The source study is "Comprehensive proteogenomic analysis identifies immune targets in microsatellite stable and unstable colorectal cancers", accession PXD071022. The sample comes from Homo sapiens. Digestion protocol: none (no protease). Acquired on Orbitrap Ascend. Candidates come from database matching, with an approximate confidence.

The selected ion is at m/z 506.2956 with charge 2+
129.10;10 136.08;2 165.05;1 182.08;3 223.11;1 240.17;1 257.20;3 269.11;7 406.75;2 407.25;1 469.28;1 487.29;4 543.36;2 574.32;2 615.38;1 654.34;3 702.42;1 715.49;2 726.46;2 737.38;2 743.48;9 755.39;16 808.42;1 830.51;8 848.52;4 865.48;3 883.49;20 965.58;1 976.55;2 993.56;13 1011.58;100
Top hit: KKTGKTVSY, 99%
Mods: none; Precursor mass error: +0.6 ppm; Explained intensity: 81%; Bonds covered: 6 of 8; From protein: Copper transport protein ATOX1 (ATOX1, O00244); Protein positions: 56-64; Taxon: Homo sapiens
Interpreted peaks: {"imm Y": 136.08, "y1": 182.08, "b2-NH3": 240.17, "b2": 257.20, "y2": 269.11, "b8-H2O²⁺": 406.75, "b8-NH3²⁺": 407.25, "b5": 543.36, "y6": 654.34, "a7": 715.49, "b7-NH3": 726.46, "y7-H2O": 737.38, "b7": 743.48, "y7": 755.39, "b8": 830.51, "y8-H2O": 865.48, "y8": 883.49, "prec": 1011.58}